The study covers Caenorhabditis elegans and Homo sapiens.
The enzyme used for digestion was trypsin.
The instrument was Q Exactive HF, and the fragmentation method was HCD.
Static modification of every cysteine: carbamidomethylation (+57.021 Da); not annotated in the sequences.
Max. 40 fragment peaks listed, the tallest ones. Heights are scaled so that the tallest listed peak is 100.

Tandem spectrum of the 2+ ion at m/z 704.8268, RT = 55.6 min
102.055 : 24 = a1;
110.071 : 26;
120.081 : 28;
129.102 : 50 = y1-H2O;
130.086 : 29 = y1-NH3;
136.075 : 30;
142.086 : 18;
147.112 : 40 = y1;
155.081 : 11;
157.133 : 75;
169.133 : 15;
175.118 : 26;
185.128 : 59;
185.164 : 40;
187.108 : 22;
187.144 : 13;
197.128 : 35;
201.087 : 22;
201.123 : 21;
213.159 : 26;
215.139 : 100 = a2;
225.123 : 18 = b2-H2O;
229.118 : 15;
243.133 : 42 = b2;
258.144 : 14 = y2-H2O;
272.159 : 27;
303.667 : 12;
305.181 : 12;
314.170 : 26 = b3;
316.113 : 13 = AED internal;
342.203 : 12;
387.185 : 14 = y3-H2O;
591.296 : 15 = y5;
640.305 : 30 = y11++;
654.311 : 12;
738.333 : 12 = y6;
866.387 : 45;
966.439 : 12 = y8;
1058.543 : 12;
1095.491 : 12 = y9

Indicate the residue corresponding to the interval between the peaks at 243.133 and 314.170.
The residue mass of alanine (A) is 71.037, which matches the gap of 71.037.

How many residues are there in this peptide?
The peptide has 12 residues.

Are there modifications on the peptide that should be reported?
Yes, it bears oxidation on M7.

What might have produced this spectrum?
#1 ELAEDIM[Oxidation]SVEEK | 0.99

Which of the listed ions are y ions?
y1, y5, y6, y8, y9 and y11.

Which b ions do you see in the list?
b2 and b3.